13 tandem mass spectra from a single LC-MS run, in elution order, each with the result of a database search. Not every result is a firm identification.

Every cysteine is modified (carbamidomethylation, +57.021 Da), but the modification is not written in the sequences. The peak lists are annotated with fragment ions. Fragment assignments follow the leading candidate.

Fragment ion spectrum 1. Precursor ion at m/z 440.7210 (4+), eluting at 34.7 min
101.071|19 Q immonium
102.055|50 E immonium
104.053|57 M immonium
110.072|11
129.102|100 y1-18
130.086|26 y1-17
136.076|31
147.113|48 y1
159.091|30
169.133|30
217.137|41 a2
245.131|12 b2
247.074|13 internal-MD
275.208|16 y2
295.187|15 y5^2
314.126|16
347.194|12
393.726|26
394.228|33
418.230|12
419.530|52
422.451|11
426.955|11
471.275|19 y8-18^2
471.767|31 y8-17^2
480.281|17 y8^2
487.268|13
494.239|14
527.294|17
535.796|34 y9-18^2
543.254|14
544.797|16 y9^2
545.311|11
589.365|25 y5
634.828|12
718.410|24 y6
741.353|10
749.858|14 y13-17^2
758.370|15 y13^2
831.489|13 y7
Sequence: IMDN[-17.0265]QSEQLEGKEKK, low / IMDNQ[-17.0265]SEQLEGKEKK, very low / IMDNQSEQ[-17.0265]LEGKEKK, very low

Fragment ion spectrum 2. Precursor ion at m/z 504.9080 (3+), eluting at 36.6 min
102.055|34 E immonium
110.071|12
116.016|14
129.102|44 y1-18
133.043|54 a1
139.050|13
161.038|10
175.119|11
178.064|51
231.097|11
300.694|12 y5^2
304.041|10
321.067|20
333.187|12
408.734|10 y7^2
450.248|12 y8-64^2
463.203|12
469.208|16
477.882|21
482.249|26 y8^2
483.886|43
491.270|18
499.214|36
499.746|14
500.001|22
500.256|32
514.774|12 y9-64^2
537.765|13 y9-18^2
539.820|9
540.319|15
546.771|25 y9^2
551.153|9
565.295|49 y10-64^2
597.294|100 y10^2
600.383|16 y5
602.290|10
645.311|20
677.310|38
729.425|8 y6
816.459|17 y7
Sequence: CRTEM[+15.9949]SELRSPK selected as M+3, high
Formula: C59H104N20O22S2

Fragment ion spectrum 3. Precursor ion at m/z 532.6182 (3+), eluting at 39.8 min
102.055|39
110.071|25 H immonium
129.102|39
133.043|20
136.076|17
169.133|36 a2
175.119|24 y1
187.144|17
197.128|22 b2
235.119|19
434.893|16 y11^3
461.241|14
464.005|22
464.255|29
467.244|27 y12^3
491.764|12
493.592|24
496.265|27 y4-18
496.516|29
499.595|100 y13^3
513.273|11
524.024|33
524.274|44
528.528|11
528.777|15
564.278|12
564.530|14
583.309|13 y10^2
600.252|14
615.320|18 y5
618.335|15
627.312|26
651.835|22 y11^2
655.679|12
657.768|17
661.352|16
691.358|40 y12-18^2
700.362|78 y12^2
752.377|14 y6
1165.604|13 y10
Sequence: VPPHSVQVHTTTHR, high
Formula: C69H110N24O20
Precursor mass error: -0.0 ppm

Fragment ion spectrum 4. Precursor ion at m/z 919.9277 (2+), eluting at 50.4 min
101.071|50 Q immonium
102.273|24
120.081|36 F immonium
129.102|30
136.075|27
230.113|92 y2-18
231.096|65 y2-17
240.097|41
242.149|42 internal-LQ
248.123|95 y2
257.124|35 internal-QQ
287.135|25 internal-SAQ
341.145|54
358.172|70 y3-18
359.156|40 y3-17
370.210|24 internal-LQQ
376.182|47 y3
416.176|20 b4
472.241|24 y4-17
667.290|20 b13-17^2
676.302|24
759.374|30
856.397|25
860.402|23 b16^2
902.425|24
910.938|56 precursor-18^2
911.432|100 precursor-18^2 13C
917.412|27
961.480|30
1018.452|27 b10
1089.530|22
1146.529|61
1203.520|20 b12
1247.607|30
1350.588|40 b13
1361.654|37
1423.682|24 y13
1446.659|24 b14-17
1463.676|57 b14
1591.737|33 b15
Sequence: ESAQSGKDNTQGFLQQT, very high
Formula: C75H119N23O31
Precursor mass error: -1.8 ppm

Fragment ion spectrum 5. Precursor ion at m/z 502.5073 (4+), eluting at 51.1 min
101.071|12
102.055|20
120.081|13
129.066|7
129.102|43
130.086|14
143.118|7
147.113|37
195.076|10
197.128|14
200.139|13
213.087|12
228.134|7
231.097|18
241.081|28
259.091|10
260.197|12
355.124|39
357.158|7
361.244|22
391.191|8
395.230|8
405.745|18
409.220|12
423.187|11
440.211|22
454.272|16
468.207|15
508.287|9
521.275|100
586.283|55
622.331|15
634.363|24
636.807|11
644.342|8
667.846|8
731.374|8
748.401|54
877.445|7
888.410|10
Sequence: no reliable match

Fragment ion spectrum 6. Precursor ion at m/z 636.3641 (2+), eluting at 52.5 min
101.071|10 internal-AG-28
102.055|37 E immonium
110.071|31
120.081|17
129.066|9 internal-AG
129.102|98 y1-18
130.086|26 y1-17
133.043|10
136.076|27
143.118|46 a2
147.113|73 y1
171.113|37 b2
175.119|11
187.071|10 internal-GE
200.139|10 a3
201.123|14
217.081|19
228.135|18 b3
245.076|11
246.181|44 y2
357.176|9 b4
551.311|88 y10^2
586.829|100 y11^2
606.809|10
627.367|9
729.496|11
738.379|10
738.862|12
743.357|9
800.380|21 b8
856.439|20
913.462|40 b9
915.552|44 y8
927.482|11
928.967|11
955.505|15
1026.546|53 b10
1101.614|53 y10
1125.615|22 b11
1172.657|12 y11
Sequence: VAGEGEKEIIVK, very high
Formula: C56H98N14O19
Precursor mass error: +0.3 ppm

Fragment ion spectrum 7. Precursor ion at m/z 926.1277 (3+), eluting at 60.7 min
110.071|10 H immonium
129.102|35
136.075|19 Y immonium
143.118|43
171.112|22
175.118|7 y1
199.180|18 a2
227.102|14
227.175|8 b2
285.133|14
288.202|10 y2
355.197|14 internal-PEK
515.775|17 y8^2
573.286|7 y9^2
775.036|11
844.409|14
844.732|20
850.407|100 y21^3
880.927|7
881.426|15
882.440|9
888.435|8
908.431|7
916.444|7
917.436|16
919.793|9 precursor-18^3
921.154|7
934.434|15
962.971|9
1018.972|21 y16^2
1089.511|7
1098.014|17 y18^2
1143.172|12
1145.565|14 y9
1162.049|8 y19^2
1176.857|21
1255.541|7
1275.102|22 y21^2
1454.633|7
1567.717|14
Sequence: LLPEKGTPEYEEMIN[+0.9840]NHEKAYLR selected as M+1, low / LLPEKGTPEYEEMINN[+0.9840]HEKAYLR selected as M+1, very low

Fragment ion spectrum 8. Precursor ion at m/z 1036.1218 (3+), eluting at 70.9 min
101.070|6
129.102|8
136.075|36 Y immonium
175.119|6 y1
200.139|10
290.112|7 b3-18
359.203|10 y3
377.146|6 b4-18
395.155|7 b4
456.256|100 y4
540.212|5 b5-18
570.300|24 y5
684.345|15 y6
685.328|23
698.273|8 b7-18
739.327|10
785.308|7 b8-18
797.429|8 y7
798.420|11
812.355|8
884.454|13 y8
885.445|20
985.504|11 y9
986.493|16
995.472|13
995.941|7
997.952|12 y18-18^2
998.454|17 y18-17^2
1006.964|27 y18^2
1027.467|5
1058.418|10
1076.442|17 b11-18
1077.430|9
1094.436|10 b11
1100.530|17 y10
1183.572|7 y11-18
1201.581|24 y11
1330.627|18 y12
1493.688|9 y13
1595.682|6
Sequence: GSYSYGTSYGAPYGTTYETN[+0.9840]TSINNPPSR, low / GSYSYGTSYGAPYGTTYETNTSIN[+0.9840]NPPSR, low

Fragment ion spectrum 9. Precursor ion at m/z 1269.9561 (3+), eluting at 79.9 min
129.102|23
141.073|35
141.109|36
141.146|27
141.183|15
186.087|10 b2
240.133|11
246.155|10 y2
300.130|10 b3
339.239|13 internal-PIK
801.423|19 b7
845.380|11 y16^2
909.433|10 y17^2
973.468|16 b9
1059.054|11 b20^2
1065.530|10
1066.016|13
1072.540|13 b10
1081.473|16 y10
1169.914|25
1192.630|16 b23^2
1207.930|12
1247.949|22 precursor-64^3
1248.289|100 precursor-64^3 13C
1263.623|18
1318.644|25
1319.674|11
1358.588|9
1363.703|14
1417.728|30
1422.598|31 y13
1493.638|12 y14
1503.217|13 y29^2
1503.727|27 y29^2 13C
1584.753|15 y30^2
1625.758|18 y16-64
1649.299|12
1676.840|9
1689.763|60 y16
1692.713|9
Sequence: GQNPIKYGDVFVVSGDLAQKPVAPEDAAMM[+15.9949]QSAEAR selected as M+2, low / GQNPIKYGDVFVVSGDLAQKPVAPEDAAM[+15.9949]MQSAEAR selected as M+2, low

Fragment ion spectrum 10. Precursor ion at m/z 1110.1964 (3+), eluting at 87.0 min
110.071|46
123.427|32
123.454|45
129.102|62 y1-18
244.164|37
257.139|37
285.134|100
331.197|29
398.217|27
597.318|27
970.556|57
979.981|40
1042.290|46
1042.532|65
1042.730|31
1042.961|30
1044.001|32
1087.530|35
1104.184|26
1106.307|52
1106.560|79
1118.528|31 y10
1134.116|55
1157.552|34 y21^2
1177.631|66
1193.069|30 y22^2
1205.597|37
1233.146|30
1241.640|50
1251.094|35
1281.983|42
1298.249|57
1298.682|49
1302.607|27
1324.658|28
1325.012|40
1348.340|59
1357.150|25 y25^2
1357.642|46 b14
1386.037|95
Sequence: SNNGLQNTLATDGANKFDFTVQNDGEDVTLK selected as M+2, very low / SNN[+0.9840]GLQNTLATDGANKFDFTVQNDGEDVTLK selected as M+1, very low / SNNGLQN[+0.9840]TLATDGANKFDFTVQNDGEDVTLK selected as M+1, very low / SN[+0.9840]NGLQNTLATDGANKFDFTVQNDGEDVTLK selected as M+1, very low

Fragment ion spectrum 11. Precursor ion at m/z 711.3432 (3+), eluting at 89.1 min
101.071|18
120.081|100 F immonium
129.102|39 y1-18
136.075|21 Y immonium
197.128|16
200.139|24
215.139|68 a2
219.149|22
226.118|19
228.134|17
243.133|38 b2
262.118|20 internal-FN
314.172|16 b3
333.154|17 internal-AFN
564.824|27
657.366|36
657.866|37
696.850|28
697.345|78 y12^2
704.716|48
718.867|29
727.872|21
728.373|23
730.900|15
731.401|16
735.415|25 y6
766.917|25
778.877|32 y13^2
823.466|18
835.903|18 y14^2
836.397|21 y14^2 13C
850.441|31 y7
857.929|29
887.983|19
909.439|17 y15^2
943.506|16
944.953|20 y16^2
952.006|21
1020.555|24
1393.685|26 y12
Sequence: ELAFNYPSEMVN[+0.9840]GVFERK selected as M+1, moderate

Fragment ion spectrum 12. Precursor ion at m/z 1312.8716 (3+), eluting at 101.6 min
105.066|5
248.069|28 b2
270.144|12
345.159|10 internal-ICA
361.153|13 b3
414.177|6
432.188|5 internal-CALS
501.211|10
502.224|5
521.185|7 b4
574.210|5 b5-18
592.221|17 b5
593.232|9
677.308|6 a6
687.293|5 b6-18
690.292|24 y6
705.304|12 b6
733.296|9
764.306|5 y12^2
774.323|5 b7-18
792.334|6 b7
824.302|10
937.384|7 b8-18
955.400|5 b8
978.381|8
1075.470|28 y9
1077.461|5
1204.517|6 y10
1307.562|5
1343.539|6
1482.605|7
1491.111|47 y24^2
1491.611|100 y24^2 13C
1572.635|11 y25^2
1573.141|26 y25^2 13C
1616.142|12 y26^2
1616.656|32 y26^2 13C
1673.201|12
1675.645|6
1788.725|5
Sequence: SCICALSYPAQCFCVDITDFCYEPCKPSEDDK selected as M+1, low / SCICALSYPAQ[+0.9840]CFCVDITDFCYEPCKPSEDDK, very low

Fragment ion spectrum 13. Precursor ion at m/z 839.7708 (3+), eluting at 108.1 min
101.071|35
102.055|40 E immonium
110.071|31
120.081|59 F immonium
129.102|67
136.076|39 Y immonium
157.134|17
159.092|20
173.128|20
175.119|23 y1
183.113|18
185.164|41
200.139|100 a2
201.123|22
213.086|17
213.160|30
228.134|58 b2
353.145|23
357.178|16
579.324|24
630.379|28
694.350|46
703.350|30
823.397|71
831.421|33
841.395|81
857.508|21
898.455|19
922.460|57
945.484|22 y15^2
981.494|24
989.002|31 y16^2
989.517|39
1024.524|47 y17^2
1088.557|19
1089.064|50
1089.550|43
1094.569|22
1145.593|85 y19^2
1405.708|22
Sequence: NILEASYDTKFEEIN[+0.9840]KVLFSR, low

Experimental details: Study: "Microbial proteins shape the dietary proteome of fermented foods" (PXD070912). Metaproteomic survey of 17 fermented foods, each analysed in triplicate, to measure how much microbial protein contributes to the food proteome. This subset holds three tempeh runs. Bead-beating lysis in 5% SDS, S-Trap digestion with trypsin, 1 µg peptides on 75 cm PepMap C18 nanoLC, 140 min gradient, Orbitrap Exploris 480 DDA top-15. Conditions of this sample: material: tempeh; extract: SDS lysate, S-Trap tryptic peptides. The proteins were cleaved with trypsin. Acquisition: HCD on Orbitrap Exploris 480.